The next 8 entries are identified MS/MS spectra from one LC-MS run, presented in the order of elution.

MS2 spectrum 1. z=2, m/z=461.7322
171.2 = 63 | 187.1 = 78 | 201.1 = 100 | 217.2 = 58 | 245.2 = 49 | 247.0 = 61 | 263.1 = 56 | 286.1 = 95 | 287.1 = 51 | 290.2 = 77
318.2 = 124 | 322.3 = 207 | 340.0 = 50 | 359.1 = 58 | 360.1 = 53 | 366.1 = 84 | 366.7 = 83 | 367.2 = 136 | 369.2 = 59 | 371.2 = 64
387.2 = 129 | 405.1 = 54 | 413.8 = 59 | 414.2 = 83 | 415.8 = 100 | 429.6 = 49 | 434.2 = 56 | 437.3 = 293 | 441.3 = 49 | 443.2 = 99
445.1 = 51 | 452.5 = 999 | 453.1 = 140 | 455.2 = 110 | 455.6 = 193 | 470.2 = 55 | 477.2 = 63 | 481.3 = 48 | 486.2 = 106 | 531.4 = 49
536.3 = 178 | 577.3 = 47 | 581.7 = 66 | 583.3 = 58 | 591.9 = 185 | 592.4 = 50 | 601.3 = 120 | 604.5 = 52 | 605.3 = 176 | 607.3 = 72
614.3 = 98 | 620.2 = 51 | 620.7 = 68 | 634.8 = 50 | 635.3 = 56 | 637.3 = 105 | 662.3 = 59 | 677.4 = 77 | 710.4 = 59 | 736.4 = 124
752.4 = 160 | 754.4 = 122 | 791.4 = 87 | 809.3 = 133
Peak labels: y2 = 322.3 | y3 = 437.3 | y4 = 536.3 | y5 = 637.3 | y6 = 752.4 | y7 = 809.3 | b2 = 171.2 | b3 = 286.1 | b4 = 387.2 | b5 = 486.2 | b6 = 601.3 | b4-18 = 369.2 | b6-18 = 583.3 | parent-18^2+ = 452.5
Sequences that fit:
#1 LGDTVDFR [99%]

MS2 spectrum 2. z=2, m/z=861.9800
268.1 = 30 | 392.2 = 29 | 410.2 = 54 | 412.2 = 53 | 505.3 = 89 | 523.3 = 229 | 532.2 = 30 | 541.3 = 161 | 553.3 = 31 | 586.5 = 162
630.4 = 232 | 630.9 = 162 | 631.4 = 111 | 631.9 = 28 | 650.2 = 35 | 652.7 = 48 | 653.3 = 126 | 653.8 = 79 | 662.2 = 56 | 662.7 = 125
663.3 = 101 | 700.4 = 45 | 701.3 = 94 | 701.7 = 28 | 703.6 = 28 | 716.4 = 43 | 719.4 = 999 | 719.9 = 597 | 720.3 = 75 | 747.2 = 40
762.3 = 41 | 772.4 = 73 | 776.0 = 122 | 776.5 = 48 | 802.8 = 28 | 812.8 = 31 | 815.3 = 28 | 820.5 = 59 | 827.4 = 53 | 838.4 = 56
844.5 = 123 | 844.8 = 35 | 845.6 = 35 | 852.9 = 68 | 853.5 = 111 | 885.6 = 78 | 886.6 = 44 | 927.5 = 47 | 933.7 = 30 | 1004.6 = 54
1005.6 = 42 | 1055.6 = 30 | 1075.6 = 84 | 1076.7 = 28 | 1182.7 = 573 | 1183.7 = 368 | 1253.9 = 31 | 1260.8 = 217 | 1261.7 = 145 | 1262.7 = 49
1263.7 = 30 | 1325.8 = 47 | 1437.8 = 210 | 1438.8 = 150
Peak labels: y6 = 630.4 | y7 = 701.3 | y8 = 772.4 | y9 = 885.6 | y12 = 1182.7 | y15 = 1437.8 | y15^2+ = 719.4 | y16^2+ = 776.0 | b6 = 541.3 | b9 = 838.4 | b3-18 = 268.1 | b6-18 = 523.3 | b9-18 = 820.5 | b10-18 = 933.7 | b11-18 = 1004.6 | b12-18 = 1075.6 | parent-18^2+ = 852.9 | y9 isotope = 886.6 | b12-18 isotope = 1076.7 | y12 isotope = 1183.7 | y15 isotope = 1438.8
Sequences that fit:
#1 ATIPSAPTVIAAPTSPTK [90%]

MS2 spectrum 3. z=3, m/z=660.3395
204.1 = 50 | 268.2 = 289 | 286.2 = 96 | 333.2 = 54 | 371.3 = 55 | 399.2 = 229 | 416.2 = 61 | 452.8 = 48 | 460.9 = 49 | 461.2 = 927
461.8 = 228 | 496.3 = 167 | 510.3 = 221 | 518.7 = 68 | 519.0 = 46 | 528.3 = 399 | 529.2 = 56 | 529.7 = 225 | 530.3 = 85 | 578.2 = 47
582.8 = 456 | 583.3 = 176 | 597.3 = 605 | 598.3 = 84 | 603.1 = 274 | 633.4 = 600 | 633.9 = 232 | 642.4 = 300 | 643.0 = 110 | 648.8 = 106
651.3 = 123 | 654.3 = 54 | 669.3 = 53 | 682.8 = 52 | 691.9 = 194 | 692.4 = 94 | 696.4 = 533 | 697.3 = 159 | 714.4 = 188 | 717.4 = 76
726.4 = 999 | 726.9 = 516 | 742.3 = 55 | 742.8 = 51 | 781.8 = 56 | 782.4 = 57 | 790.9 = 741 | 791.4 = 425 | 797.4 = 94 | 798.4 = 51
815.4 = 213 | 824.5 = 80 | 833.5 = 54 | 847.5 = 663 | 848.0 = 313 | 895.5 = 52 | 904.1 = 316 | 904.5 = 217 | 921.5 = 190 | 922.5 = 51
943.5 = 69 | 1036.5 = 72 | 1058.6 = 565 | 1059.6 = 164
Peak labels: y2 = 204.1 | y3 = 333.2 | y4 = 496.3 | y5 = 597.3 | y6 = 696.4 | y7 = 824.5 | y8 = 921.5 | y8^2+ = 461.2 | y9 = 1036.5 | y9^2+ = 518.7 | y10^2+ = 582.8 | y11^2+ = 633.4 | y12^2+ = 726.4 | y13^2+ = 790.9 | y14^2+ = 847.5 | y15^2+ = 904.1 | y15^3+ = 603.1 | b3 = 286.2 | b4 = 399.2 | b5 = 528.3 | b6 = 714.4 | b7 = 815.4 | b8 = 943.5 | b9 = 1058.6 | b9^2+ = 529.7 | b11^2+ = 642.4 | b12^2+ = 691.9 | b13^2+ = 742.3 | y12-18^2+ = 717.4 | b3-18 = 268.2 | b5-18 = 510.3 | b7-18 = 797.4 | b12-18^2+ = 682.8 | b5 isotope = 529.2 | y5 isotope = 598.3 | y6 isotope = 697.3 | b7-18 isotope = 798.4 | y8 isotope = 922.5 | b9 isotope = 1059.6
Sequences that fit:
#1 ATILEWTKDPQVTYEGK [99%]

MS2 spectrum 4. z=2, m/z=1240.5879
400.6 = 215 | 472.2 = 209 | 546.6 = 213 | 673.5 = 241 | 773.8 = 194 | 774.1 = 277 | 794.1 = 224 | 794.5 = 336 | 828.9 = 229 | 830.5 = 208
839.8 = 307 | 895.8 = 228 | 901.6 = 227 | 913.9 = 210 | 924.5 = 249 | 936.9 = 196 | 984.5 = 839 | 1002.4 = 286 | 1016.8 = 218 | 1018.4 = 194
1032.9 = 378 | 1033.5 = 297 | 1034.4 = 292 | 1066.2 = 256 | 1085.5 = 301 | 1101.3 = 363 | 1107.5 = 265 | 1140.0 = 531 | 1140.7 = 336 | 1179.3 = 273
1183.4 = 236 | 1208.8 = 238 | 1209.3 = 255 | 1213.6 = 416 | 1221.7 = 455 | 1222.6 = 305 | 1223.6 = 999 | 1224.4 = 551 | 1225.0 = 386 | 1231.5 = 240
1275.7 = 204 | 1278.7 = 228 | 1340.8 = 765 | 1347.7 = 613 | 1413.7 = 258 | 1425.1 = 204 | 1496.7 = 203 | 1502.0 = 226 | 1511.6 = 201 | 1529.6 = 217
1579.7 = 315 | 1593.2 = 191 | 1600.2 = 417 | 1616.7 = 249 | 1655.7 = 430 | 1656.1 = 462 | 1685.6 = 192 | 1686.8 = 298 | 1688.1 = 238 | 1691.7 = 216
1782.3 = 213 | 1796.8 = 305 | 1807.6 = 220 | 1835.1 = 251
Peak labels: y7 = 673.5 | y10 = 984.5 | y11 = 1085.5 | y14 = 1340.8 | y17 = 1686.8 | b7 = 794.5 | b10 = 1140.7 | b14 = 1496.7 | b17 = 1807.6 | b11-18 = 1223.6 | a11 = 1213.6 | parent-18^2+ = 1231.5
Sequences that fit:
#1 GVC(cam)SNYLC(cam)DATPGTPITLTGPTGK [90%]

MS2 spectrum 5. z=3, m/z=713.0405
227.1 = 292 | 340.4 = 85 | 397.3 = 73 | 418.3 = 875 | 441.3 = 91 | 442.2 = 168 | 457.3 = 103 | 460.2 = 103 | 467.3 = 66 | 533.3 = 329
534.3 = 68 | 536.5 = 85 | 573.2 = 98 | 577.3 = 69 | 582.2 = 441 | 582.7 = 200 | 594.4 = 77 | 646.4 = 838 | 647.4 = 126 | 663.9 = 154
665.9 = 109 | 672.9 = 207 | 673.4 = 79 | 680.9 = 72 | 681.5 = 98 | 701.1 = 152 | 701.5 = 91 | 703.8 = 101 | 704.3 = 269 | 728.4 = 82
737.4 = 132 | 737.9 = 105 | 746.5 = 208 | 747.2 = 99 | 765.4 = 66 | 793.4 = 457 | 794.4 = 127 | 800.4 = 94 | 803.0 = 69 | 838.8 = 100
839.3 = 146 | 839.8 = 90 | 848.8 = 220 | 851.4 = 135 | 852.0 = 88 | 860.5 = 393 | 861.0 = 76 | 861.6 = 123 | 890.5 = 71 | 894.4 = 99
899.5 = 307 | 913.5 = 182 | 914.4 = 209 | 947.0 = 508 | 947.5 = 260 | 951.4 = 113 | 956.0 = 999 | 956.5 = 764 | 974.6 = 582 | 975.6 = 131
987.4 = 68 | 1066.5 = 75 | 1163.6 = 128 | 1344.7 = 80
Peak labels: y4 = 418.3 | y5 = 533.3 | y6 = 646.4 | y7 = 793.4 | y7^2+ = 397.3 | y8 = 894.4 | y9 = 951.4 | y10 = 1066.5 | y11 = 1163.6 | y11^2+ = 582.2 | y13^2+ = 703.8 | y15^2+ = 800.4 | y16^2+ = 848.8 | y17^2+ = 899.5 | y18^2+ = 956.0 | b2 = 227.1 | b3 = 340.4 | b4 = 441.3 | b9 = 974.6 | b10^2+ = 536.5 | b13 = 1344.7 | b13^2+ = 672.9 | b14^2+ = 746.5 | b15^2+ = 803.0 | b16^2+ = 860.5 | y17-18^2+ = 890.5 | y18-18^2+ = 947.0 | b13-18^2+ = 663.9 | b14-18^2+ = 737.4 | y5 isotope = 534.3 | y6 isotope = 647.4 | y7 isotope = 794.4 | b9 isotope = 975.6
Sequences that fit:
#1 ILLTPHGELPDGTFLDPSSK [99%]

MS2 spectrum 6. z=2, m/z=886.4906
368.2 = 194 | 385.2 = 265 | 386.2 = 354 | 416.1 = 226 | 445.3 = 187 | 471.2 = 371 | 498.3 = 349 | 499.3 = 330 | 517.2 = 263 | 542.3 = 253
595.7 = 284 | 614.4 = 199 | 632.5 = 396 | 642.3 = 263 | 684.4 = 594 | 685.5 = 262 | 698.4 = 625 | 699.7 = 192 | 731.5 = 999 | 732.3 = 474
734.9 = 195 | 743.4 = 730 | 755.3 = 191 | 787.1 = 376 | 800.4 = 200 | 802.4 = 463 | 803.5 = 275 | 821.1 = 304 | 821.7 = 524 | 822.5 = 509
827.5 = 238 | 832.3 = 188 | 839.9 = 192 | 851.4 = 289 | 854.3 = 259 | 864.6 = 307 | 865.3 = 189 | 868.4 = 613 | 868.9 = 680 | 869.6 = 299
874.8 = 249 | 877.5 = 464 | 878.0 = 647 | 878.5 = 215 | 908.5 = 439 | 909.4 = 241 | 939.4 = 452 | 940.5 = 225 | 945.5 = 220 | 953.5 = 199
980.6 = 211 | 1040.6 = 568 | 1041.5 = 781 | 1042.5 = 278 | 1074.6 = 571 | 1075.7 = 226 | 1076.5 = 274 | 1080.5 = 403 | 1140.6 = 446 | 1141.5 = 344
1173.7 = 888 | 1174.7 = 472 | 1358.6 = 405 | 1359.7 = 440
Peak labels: y6 = 632.5 | y9 = 945.5 | y10 = 1074.6 | y11 = 1173.7 | y13 = 1358.6 | y16^2+ = 851.4 | b5 = 471.2 | b7 = 698.4 | b8 = 827.5 | b11 = 1140.6 | y6-18 = 614.4 | a4 = 386.2 | parent-18^2+ = 877.5 | y10 isotope = 1075.7 | b11 isotope = 1141.5 | y11 isotope = 1174.7
Sequences that fit:
#1 AENVGKVEELALSTLAK [90%]

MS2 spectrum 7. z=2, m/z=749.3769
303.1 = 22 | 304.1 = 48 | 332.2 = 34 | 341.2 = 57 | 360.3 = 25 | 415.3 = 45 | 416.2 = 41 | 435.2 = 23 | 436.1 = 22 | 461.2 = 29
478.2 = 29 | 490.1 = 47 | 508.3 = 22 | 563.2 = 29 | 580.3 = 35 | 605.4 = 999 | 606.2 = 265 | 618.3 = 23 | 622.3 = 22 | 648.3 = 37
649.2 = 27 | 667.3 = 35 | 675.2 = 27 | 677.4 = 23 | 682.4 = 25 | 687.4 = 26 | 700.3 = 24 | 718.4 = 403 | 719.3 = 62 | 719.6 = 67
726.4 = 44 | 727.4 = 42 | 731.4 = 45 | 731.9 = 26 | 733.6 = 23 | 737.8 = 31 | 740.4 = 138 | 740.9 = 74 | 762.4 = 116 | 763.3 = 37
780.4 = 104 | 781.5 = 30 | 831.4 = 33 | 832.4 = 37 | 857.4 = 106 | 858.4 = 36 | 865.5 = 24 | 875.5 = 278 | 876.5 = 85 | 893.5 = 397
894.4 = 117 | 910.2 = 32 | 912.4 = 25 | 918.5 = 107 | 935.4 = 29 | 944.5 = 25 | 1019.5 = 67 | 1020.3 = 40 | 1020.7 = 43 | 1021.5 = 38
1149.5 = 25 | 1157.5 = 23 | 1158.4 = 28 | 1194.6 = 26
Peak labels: y2 = 304.1 | y4 = 508.3 | y5 = 605.4 | y6 = 718.4 | y7 = 831.4 | y8 = 918.5 | y11^2+ = 648.3 | b5 = 580.3 | b6 = 667.3 | b7 = 780.4 | b8 = 893.5 | b11 = 1194.6 | b3-18 = 332.2 | b4-18 = 461.2 | b7-18 = 762.4 | b8-18 = 875.5 | a8 = 865.5 | parent-18^2+ = 740.4 | y5 isotope = 606.2 | y6 isotope = 719.3 | b7-18 isotope = 763.3 | b7 isotope = 781.5 | b8-18 isotope = 876.5 | b8 isotope = 894.4
Sequences that fit:
#1 TTFETSLLPGFER [99%]

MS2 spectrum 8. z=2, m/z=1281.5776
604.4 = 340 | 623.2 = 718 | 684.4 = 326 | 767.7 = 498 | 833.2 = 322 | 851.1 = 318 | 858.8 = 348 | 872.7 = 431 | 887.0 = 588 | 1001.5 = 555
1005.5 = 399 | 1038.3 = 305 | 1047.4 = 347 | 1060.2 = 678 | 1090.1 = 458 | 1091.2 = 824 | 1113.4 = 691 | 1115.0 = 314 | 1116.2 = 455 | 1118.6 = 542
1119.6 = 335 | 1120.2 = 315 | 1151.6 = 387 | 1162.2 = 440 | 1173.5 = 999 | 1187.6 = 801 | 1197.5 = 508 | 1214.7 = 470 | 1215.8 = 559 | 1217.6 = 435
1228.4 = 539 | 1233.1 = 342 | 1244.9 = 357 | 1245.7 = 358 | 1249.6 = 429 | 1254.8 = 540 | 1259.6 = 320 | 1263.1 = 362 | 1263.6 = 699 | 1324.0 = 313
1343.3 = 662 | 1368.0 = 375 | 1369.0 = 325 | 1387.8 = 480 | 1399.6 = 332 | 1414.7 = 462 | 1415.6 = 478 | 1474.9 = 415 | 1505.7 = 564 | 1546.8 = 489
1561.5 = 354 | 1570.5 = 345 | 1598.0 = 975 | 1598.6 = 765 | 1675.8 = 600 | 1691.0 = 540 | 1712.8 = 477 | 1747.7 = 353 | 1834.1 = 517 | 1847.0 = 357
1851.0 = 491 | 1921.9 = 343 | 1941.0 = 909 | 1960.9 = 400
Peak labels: y10 = 1001.5 | y12 = 1187.6 | y14 = 1387.8 | y16 = 1598.0 | b5 = 623.2 | b16 = 1747.7
Sequences that fit:
#1 DC(cam)TM(ox)VEVNPLAEDAEGNLIAADAK [90%]

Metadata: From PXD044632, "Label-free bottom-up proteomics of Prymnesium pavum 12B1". Organism: Prymnesium parvum. Recorded for this sample: strain: 12B1; material: lyophilized cell pellet; extract: tryptic peptides (urea/SDS lysate). Protease: trypsin. Peptides were fragmented with CID and the spectra were recorded on Orbitrap Fusion. Expect fragment mass errors of up to 0.5 m/z.